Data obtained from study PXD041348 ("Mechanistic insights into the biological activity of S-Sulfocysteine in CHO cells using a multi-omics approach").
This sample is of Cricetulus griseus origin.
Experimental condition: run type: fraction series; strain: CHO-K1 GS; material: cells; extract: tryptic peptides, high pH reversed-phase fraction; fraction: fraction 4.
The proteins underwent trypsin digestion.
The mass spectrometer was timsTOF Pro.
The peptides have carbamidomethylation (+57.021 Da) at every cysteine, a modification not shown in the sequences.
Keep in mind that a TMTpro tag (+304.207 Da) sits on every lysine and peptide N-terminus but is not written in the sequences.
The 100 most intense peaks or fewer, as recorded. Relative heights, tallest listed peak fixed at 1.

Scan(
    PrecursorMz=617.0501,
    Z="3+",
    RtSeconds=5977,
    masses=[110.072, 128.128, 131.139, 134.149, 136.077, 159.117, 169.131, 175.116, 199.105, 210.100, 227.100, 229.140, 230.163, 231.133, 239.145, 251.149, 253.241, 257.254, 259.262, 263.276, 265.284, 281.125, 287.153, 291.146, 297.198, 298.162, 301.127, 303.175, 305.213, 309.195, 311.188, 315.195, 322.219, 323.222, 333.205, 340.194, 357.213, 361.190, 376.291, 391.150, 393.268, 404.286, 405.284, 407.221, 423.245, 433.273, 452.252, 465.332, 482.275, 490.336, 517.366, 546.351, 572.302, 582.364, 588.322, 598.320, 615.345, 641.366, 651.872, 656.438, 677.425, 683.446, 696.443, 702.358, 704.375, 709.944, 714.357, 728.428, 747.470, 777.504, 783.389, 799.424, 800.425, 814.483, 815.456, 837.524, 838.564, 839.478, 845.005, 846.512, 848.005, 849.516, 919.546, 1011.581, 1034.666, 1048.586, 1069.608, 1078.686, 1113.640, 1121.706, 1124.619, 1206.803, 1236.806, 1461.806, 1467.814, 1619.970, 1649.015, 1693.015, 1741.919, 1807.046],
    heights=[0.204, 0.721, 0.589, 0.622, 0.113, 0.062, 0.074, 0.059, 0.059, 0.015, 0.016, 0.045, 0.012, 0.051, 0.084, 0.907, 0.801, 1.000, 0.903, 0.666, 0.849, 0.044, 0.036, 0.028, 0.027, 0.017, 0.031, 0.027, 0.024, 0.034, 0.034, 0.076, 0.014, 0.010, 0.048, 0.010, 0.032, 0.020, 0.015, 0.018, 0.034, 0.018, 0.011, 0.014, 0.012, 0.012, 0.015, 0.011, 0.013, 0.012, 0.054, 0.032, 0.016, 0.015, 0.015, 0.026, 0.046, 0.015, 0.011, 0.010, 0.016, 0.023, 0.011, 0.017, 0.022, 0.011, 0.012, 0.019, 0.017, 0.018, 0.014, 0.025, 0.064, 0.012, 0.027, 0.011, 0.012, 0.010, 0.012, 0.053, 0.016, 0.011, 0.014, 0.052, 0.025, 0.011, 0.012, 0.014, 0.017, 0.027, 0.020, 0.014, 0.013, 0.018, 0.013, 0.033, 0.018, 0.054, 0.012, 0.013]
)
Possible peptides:
* KTPVSLPELTR - 0.90
Modified residues: only the fixed ones
Chemical formula: C71[13C]14H147N17[15N]4O23
Mass error: -2.4 ppm
Share of listed intensity explained: 23%
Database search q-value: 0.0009
Order not shown by the fragments: K1-T2, P3-V4, P7-T10
Annotated peaks: 128.128 reporter, 131.139 reporter, 134.149 reporter, 175.116 y1, 305.213 intact tag, 598.320 y5-NH3, 615.345 y5, 728.428 y6, 815.456 y7, 838.564 b2, 1011.581 y9, 1034.666 b4, 1121.706 b5